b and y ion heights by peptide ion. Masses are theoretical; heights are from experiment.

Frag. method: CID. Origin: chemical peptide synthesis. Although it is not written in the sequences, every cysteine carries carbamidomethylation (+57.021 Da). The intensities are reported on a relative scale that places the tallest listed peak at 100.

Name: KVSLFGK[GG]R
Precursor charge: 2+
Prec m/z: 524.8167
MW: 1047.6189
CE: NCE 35
m/z	height %	ion
175.119	4	y1
214.647	3	b4 2+
228.171	8	b2
288.181	3	b5 2+
315.203	3	b3
316.692	2	b6 2+
411.235	5	y6 2+
417.257	9	y2
428.287	9	b4
437.761	2	b7 2+
460.769	7	y7 2+
474.278	31	y3
575.355	7	b5
621.347	38	y4
632.377	3	b6
734.431	14	y5
821.463	100	y6
874.515	6	b7
920.531	40	y7
//

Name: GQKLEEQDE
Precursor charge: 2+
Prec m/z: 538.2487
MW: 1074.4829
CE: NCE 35
m/z	height %	ion
186.087	11	b2
263.087	40	y2
278.658	2	b5 2+
314.182	14	b3
391.146	22	y3
407.209	5	b7 2+
427.266	34	b4
445.709	5	y7 2+
464.722	68	b8 2+
509.738	9	y8 2+
520.189	100	y4
556.309	70	b5
649.231	27	y5
685.352	38	b6
762.315	49	y6
813.410	49	b7
890.410	42	y7
928.437	41	b8
//

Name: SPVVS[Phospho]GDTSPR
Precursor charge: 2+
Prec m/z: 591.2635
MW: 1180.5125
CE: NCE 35
m/z	height %	ion
175.119	6	y1
185.092	22	b2
272.172	45	y2
284.160	59	b3
288.143	3	y5 2+
316.654	2	y6 2+
359.204	31	y3
383.229	45	b4
400.153	57	y7 2+
460.251	61	y4
499.221	53	y9 2+
547.748	31	y10 2+
550.227	18	b5
575.278	26	y5
607.249	3	b6
632.300	45	y6
722.276	29	b7
799.298	100	y7
823.323	6	b8
898.367	46	y8
910.355	3	b9
997.435	19	y9
1007.408	3	b10
//

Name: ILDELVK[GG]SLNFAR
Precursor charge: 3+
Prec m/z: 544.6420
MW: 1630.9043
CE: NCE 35
m/z	height %	ion
175.119	1	y1
227.175	15	b2
246.156	3	y2
310.679	1	y5 2+
342.202	5	b3
354.195	4	y6 2+
393.224	9	y3
463.271	3	b7 2+
471.245	5	b4
475.264	25	y7 2+
506.787	2	b8 2+
507.267	45	y4
524.799	14	y8 2+
563.329	2	b9 2+
581.341	10	y9 2+
584.329	7	b5
620.352	8	y5
645.862	12	y10 2+
683.397	18	b6
703.375	100	y11 2+
707.383	18	y6
759.917	17	y12 2+
925.535	4	b7
949.521	4	y7
1012.567	2	b8
//

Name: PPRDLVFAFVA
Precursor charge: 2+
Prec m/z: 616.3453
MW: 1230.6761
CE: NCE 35
m/z	height %	ion
189.123	1	y2
336.192	1	y3
351.214	2	b3
413.235	4	b7 2+
448.753	19	b8 2+
466.241	3	b4
522.287	100	b9 2+
554.297	2	y5
571.821	47	b10 2+
579.325	4	b5
678.393	10	b6
825.462	8	b7
896.499	18	b8
1043.567	19	b9
//